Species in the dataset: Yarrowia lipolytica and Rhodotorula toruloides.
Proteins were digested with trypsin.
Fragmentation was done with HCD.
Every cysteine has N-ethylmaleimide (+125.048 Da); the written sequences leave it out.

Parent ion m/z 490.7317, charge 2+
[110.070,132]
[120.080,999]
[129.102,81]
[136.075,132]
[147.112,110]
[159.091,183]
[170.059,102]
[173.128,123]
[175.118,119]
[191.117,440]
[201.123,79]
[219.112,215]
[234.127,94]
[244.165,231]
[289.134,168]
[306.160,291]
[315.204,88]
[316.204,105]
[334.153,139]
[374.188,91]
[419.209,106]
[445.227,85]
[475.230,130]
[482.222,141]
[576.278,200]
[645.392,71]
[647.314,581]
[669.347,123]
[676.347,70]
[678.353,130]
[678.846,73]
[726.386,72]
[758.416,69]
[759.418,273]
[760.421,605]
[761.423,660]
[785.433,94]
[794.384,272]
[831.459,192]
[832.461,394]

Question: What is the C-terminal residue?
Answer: R, arginine.

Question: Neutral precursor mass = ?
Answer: That works out to 979.449 Da: (m/z − 1.00728) × 2.

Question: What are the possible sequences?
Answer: WFATGAGDR 99%

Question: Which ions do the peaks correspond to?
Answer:
m/z 120.080: imm. F
m/z 647.314: y7
m/z 306.160: a2
m/z 794.384: y8
m/z 576.278: y6
m/z 159.091: imm. W
m/z 482.222: precursor-NH3^2+
m/z 334.153: b2
m/z 475.230: y5
m/z 175.118: y1

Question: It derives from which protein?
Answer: Pre-mRNA-splicing factor PRP46 (RHTO0S_04e08966g, A0A061AQC3, Rhodotorula toruloides), residues 169 to 177; number of other genes with the same peptide: 2.

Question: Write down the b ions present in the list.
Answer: b2.

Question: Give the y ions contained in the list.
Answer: y1, y5, y6, y7 and y8.